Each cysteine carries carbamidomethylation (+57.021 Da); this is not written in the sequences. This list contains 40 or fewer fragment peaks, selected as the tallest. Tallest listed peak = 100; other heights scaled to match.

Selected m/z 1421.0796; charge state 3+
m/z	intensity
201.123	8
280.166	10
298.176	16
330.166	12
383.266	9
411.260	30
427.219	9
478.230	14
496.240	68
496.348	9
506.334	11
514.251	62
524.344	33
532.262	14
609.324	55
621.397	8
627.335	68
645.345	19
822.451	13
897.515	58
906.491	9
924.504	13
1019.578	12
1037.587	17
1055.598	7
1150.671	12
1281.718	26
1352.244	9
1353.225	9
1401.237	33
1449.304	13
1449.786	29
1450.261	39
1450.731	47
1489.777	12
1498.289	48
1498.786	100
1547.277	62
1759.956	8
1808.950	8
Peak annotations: none made
Call: no peptide assigned
Precursor neutral mass: 4260.217 Da

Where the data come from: The sample material stems from Arabidopsis thaliana. Experimental condition: material: aerial parts; treatment: wind 4 m/s for 5 min; genotype: MKK1-TurboID transgenic. Analysis was carried out on Orbitrap Fusion Lumos.